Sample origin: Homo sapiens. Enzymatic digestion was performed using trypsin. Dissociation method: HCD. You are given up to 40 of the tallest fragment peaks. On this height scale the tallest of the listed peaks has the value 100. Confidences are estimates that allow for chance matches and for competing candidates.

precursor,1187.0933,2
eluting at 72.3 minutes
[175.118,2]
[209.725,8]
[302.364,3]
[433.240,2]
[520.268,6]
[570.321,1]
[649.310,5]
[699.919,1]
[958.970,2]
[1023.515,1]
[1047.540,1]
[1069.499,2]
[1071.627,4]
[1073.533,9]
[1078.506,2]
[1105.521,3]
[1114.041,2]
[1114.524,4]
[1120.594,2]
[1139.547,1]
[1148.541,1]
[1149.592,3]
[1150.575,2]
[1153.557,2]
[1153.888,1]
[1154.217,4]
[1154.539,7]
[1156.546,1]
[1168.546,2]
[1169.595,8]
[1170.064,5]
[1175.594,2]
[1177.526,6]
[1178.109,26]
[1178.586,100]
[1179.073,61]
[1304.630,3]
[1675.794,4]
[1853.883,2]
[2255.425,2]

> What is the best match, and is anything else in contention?
QVTQLQGQWEQRLEESSQAK
Estimated confidence: near certain, 99%

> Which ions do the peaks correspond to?
1178.586 prec-NH3^2 | 1073.533 y(18)^2 | 520.268 y(5) | 649.310 y(6) | 1114.524 y(19)-NH3^2 | 1675.794 y(14) | 1105.521 b(19)-NH3^2 | 1304.630 y(11) | 1853.883 b(15) | 1114.041 b(19)^2 | 433.240 y(4) | 958.970 y(16)^2 | 1069.499 b(18)-H2O^2 | 1078.506 b(18)^2 | 1175.594 y(10) | 570.321 b(5) | 1047.540 y(9)

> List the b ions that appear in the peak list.
b5, b15, b18 and b19.

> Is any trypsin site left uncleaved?
The sequence shows 1: after R12.

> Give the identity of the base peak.
Assignment for m/z 1178.586: prec-NH3^2, i.e. the whole peptide after loss of ammonia.

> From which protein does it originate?
Serine/threonine-protein kinase MRCK gamma (CDC42BPG, Q6DT37), residues 567 to 586.